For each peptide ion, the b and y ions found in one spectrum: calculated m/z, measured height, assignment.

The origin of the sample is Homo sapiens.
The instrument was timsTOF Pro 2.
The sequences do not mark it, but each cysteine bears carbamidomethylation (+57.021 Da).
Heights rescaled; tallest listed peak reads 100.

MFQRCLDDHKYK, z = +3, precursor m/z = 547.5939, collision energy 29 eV
279.12 18 b2
288.17 23 y4++
310.18 19 y2
345.68 31 y5++
403.20 23 y6++
407.17 16 b3
438.27 26 y3
459.74 19 y7++
476.21 21 b7++
533.73 24 b8++
563.28 18 b4
575.33 21 y4
602.26 21 b9++
617.80 18 y9++
666.30 44 b10++
681.83 54 y10++
690.36 20 y5
723.31 11 b5
747.83 29 b11++
755.37 100 y11++
805.38 33 y6
836.39 17 b6
918.47 19 y7
951.42 14 b7
1066.44 8 b8
1078.50 12 y8

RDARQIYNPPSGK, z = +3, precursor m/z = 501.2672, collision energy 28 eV
314.17 62 b5++
370.71 86 b6++
388.22 81 y4
452.24 85 b7++
485.27 44 y5
509.26 68 b8++
557.79 29 b9++
599.31 66 y6
606.32 69 b10++
615.83 55 y11++
649.83 100 b11++
673.35 41 y12++
678.34 82 b12++
762.38 18 y7
875.46 32 y8

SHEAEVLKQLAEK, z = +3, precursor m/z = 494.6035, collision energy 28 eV
225.10 27 b2
276.16 19 y2
277.61 11 b5++
327.15 15 b6++
347.19 25 y3
354.14 37 b3
358.72 16 y6++
383.69 8 b7++
415.26 18 y7++
425.18 23 b4
460.28 63 y4
464.79 17 y8++
511.77 27 b9++
529.32 18 y9++
554.22 69 b5
564.83 23 y10++
568.31 18 b10++
588.34 50 y5
603.83 18 b11++
629.36 77 y11++
653.29 100 b6
668.35 16 b12++
697.89 30 y12++
716.43 46 y6
766.37 44 b7
829.51 15 y7
894.47 12 b8
928.58 1 y8
1022.53 9 b9
1057.63 12 y9
1128.66 9 y10
1206.65 4 b11
1257.70 3 y11

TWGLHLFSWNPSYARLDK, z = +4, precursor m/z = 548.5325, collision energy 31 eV
288.13 37 b2
383.22 54 y6++
426.73 72 y7++
458.24 78 b4
475.26 100 y8++
531.32 61 y4
532.28 60 y9++
595.30 50 b5
602.36 26 y5
625.32 81 y10++
668.84 55 y11++
708.38 54 b6
742.37 43 y12++
765.43 43 y6
795.38 60 b13++
852.46 73 y7
855.45 30 b7
942.48 34 b8
949.51 79 y8
1063.55 54 y9

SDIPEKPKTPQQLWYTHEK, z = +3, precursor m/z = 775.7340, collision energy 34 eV
413.21 57 y3
514.26 49 y4
552.78 100 y8++
611.33 55 b11++
665.33 71 y10++
670.34 59 b6
677.33 24 y5
828.43 68 y13++
863.40 49 y6
895.49 18 b8
957.00 58 y15++
976.49 29 y7
996.54 29 b9
1005.53 97 y16++
1025.52 44 b17++
1104.55 18 y8

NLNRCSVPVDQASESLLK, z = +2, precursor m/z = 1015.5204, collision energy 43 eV
460.31 94 y4
745.34 100 b6
747.42 52 y7
844.41 82 b7
875.48 42 y8
1186.63 47 y11
1441.69 14 b13

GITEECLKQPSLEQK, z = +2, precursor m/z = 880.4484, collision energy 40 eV
530.25 77 b5
690.28 100 b6
701.38 77 y6
803.36 81 b7
829.44 11 y7
931.46 73 b8
957.54 34 y8
1059.51 99 b9
1156.57 85 b10
1359.69 45 y11

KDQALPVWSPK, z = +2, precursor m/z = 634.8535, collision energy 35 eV
372.19 84 b3
616.35 66 y5
653.36 78 b6
713.40 55 y6
752.43 90 b7
1025.54 100 b9
1025.58 61 y9
1140.60 52 y10

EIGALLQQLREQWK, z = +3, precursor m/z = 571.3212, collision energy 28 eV
243.13 39 b2
333.19 28 y2
371.19 37 b4
558.30 67 y8++
614.84 100 y9++
671.39 50 y10++
706.90 42 y11++
735.41 49 y12++
746.39 19 y5
791.96 29 y13++
987.54 24 y7

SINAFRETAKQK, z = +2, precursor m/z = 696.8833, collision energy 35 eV
275.17 60 y2
575.35 49 y5
818.42 8 b7
919.46 15 b8
990.50 100 b9
1118.60 59 b10

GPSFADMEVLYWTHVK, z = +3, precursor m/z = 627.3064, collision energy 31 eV
417.22 88 y6++
460.22 32 b5
484.29 33 y4
587.82 48 y9++
670.37 90 y5
706.29 44 b7
710.85 41 y11++
746.37 44 y12++
819.90 61 y13++
833.43 54 y6
835.33 52 b8
863.42 41 y14++
934.40 100 b9
946.51 41 y7
1045.58 25 y8
1047.48 53 b10
1174.63 9 y9
1420.69 40 y11

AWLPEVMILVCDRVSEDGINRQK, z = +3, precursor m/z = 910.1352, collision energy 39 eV
258.12 59 b2
371.21 25 b3
696.37 35 b6
788.88 28 y13++
894.95 19 y15++
940.50 17 b8
951.50 4 y16++
1017.02 21 y17++
1046.52 26 y9
1053.58 7 b9
1066.55 19 y18++
1152.65 14 b10
1179.60 100 y20++
1236.14 21 y21++

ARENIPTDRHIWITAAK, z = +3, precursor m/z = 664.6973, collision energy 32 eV
390.23 49 y4
471.23 42 b4
503.32 61 y5
548.32 49 y9++
584.32 60 b5
595.80 56 b10++
652.35 49 b11++
656.36 100 y11++
689.40 35 y6
745.39 77 b12++
782.42 60 b7
801.93 49 b13++
802.48 24 y7
818.45 70 y14++
852.45 22 b14++
887.97 30 b15++
897.44 63 b8
923.49 47 b16++
939.54 52 y8

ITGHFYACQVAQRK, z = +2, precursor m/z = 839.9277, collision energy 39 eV
409.22 34 b4
556.29 86 b5
601.38 100 y5
719.35 69 b6
790.39 75 b7
889.47 55 y7
960.50 58 y8
1123.57 26 y9
1270.64 24 y10